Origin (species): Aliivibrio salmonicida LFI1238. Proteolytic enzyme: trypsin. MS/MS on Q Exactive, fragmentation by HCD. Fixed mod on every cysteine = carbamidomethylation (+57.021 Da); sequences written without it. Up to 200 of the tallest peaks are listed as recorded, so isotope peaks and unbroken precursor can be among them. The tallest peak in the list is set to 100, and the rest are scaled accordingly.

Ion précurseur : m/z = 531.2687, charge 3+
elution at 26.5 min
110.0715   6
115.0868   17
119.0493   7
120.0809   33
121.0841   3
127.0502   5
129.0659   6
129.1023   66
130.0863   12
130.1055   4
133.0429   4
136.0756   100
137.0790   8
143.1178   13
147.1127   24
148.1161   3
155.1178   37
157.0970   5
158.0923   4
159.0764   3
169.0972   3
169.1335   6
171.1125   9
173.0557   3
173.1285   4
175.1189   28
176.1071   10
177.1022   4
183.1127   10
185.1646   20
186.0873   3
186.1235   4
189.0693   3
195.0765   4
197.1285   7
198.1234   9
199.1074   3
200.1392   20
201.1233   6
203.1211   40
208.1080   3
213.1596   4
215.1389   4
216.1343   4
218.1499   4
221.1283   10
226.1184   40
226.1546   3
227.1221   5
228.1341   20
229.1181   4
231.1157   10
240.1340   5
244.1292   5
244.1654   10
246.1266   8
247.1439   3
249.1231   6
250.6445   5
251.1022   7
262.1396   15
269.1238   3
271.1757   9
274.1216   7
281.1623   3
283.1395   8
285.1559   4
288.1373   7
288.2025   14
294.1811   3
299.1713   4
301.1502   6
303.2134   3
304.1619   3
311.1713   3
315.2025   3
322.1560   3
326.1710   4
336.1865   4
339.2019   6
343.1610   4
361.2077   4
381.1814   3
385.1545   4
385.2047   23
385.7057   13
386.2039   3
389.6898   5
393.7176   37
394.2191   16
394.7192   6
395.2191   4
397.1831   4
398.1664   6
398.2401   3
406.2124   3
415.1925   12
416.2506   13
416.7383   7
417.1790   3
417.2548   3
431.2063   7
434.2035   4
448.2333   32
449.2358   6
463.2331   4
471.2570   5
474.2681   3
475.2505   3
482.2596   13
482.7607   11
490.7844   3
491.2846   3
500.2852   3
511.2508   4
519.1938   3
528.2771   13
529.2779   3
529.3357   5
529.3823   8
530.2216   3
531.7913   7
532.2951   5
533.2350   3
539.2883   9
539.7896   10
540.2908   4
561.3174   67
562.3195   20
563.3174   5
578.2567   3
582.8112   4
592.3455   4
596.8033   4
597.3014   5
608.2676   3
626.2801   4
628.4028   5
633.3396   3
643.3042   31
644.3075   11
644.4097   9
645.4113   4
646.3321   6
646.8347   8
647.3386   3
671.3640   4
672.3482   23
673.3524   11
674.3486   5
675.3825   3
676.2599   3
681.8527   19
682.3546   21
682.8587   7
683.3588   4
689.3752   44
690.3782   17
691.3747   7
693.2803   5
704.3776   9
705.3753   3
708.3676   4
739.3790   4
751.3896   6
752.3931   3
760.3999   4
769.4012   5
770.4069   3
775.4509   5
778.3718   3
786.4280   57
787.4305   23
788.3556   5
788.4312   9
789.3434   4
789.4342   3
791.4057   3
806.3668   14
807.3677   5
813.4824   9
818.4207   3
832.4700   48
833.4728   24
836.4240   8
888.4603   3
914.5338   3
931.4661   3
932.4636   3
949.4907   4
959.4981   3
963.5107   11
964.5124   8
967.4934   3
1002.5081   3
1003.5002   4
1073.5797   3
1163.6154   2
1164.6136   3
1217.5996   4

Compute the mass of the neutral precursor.
Multiplying (m/z − 1.00728) by 3 gives a neutral mass of 1590.784 Da.

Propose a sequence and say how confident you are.
  GDKNIDYPQLCIR, probability 99%

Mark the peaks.
136.0756 (immonium Y), 561.3174 (y4), 786.4280 (y6), 689.3752 (y5), 226.1184 (int(PQ)), 393.7176 (y6^2), 448.2333 (y3), 643.3042 (b6), 175.1189 (y1), 672.3482 (y5-NH3), 385.2047 (y6-NH3^2), 787.4305 (y6 13C), 228.1341 (int(NI)), 200.1392 (int(NI-CO)), 562.3195 (y4 13C), 690.3782 (y5 13C), 394.2191 (y6^2 13C), 806.3668 (b7), 288.2025 (y2), 385.7057 (y6-NH3^2 13C), 528.2771 (b5), 415.1925 (b4), 644.3075 (b6 13C), 673.3524 (y5-NH3 13C), 198.1234 (int(PQ-CO)), 788.4312 (y6 13C2), 271.1757 (y2-NH3), 646.8347 (y10^2 13C), 137.0790 (immonium Y 13C), 246.1266 (int(LC-CO)), 283.1395 (b3-H2O), 274.1216 (int(LC)), 431.2063 (y3-NH3), 646.3321 (y10^2), 301.1502 (b3), 398.1664 (b4-NH3), 449.2358 (y3 13C), 394.7192 (y6^2 13C2), 339.2019 (int(PQL)), 201.1233 (int(ID-CO)), 244.1292 (int(DK)), 227.1221 (int(PQ) 13C), 807.3677 (b7 13C), 471.2570 (int(DKNI)), 769.4012 (y6-NH3), 563.3174 (y4 13C2), 788.3556 (b7-H2O), 343.1610 (int(NID)), 626.2801 (b6-NH3), 158.0923 (y1-NH3), 397.1831 (b4-H2O), 229.1181 (int(ID)), 789.3434 (b7-NH3), 395.2191 (y6^2 13C3), 133.0429 (immonium C(cam)), 216.1343 (int(DK-CO)), 949.4907 (y7), 511.2508 (b5-NH3), 173.0557 (b2), 386.2039 (y6-NH3^2 13C2), 778.3718 (a7), 647.3386 (y10^2 13C2), 789.4342 (y6 13C3), 529.2779 (b5 13C), 281.1623 (y4^2), 475.2505 (y7^2), 770.4069 (y6-NH3 13C), 322.1560 (b6^2), 500.2852 (a5)
Looks chimeric with: EKVVTQLTGGLGGMAK/3 at m/z 530.29, with 147.1127 (y1), 218.1499 (y2), 406.2124 (y4), 463.2331 (y5), 633.3396 (y7), 791.4057 (y9)